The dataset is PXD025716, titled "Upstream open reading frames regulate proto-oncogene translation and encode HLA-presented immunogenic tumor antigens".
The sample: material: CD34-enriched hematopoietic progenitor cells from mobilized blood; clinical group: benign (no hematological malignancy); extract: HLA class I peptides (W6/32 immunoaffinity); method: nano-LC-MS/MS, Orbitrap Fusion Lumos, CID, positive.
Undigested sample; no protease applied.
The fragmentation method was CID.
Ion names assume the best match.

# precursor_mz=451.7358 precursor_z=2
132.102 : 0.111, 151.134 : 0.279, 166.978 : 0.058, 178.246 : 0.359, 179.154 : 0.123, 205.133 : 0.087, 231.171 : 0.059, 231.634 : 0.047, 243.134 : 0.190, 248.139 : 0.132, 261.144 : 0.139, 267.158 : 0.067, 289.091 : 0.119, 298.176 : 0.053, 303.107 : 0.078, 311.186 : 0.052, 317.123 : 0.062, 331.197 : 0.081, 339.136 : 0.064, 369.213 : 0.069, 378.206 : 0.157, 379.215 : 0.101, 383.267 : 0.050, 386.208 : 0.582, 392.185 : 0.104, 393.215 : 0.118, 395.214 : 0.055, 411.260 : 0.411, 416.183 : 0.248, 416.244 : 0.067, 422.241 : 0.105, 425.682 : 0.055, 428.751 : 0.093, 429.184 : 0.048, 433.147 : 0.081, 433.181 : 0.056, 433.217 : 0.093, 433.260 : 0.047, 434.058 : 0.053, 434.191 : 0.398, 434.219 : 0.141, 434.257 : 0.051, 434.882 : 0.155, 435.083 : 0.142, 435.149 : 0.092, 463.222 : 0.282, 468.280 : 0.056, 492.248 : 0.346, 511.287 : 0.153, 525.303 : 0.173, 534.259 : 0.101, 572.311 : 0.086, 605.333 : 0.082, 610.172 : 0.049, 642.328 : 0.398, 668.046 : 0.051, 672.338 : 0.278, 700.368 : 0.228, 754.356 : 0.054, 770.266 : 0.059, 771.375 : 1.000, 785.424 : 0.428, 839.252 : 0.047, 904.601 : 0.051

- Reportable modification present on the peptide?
  The answer is no.

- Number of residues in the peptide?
  9 residues long.

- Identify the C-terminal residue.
  The residue is leucine or isoleucine (L/I).

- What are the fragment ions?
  [(132.102, "y(1)"), (243.134, "y(2)-H2O"), (261.144, "y(2)"), (369.213, "b(4)"), (392.185, "y(3)"), (422.241, "b(5)-H2O"), (463.222, "y(4)"), (511.287, "b(6)"), (534.259, "y(5)"), (642.328, "b(7)"), (700.368, "y(7)-H2O"), (771.375, "b(8)")]

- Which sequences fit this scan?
  SPALAAMEL
Est. probability: 99%

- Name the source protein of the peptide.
  U5 small nuclear ribonucleoprotein 200 kDa helicase (SNRNP200, O75643), residues 1937 to 1945.

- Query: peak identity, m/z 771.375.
  What appears at m/z 771.375 is b(8), namely the first 8 residues (SPALAAME), charge 1+.